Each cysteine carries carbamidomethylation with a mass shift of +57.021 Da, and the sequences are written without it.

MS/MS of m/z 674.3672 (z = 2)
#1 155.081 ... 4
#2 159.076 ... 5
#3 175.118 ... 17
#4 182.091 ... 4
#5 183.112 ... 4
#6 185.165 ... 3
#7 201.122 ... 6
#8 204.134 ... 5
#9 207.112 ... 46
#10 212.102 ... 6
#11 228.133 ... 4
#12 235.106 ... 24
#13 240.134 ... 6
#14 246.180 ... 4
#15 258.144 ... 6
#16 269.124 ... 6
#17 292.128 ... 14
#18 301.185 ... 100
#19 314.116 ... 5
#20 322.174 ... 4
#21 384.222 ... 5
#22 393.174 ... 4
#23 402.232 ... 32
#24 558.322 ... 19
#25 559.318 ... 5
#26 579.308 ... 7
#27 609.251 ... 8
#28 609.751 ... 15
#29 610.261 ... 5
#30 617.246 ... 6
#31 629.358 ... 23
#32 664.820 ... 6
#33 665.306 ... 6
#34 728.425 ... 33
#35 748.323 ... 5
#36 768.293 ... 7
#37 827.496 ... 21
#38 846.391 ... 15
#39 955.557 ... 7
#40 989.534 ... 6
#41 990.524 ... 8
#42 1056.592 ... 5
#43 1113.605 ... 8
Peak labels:
y(2) +GK	204.134
y(3) +P	301.185
y(4) +T	402.232
y(6) +GV	558.322
y(7) +A	629.358
y(8) +V	728.425
y(9) +V	827.496
y(10) +Q	955.557
y(11) +T	1056.592
b(2) +AY	235.106
b(3) +G	292.128
b(4) +T	393.174
y(4)-H2O	384.222
a(2)	207.112
internal-PG	155.081
internal-GT	159.076
internal-VT-H2O	183.112
internal-VT	201.122
internal-QV	228.133
internal-GVT-H2O	240.134
internal-GVT	258.144
Putative IDs:
* AYGTQVVAGVTPGK (prob. 0.99)
PTMs: none; Molecular formula: C60H98N16O19; Theoretical neutral mass: 1346.7194 Da; Error: +0.3 ppm; Explained intensity: 70%; Bonds covered: 10 of 13; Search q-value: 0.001; Observed mass: 1346.720 Da

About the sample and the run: The sample was prepared from Nitrospira marina Nb-295. Sample details: strain: Nb-295; material: cells. The peptides result from digestion with trypsin. Analysis was carried out on Q Exactive.